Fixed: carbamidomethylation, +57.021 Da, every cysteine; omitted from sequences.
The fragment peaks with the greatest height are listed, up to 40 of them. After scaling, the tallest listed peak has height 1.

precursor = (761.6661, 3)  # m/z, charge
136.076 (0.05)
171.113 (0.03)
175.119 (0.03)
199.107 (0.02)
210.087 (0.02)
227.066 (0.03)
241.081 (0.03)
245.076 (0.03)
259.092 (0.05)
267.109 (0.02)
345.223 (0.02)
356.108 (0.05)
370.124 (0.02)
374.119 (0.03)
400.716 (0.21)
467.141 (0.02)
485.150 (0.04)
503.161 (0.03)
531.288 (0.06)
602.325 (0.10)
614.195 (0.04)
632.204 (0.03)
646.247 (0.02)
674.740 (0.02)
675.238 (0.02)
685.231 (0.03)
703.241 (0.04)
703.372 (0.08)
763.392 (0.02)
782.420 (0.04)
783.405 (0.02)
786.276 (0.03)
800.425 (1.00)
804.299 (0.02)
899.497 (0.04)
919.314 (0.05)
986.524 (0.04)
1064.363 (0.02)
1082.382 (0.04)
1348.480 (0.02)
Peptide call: EDEEEATDYGGTSVPTAGEAVR
Certainty: 0.99
Modifications: none
Theoretical neutral mass: 2281.9822 Da
Precursor mass error: -2.5 ppm
Measured neutral mass: 2281.976 Da
Residues whose order the peaks leave open: E1-D2, T7-D8, G10-T12, G18-E19, A20-V21
Labelled peaks: 175.12 [y1 +R] | 345.22 [y3 +AV] | 531.29 [y5 +GE] | 602.33 [y6 +A] | 703.37 [y7 +T] | 800.43 [y8 +P] | 400.72 [y8^2+] | 899.50 [y9 +V] | 986.52 [y10 +S] | 245.08 [b2 +ED] | 374.12 [b3 +E] | 503.16 [b4 +E] | 632.20 [b5 +E] | 703.24 [b6 +A] | 919.31 [b8 +TD] | 1082.38 [b9 +Y] | 782.42 [y8-H2O] | 783.41 [y8-NH3] | 227.07 [b2-H2O] | 356.11 [b3-H2O] | 485.15 [b4-H2O] | 614.20 [b5-H2O] | 685.23 [b6-H2O] | 786.28 [b7-H2O] | 1064.36 [b9-H2O] | 171.11 [int. AV] | 199.11 [int. PT] | 241.08 [int. EE-H2O] | 259.09 [int. EE] | 136.08 [imm Y]

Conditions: Derived from Homo sapiens. Tandem mass spectra were obtained by HCD.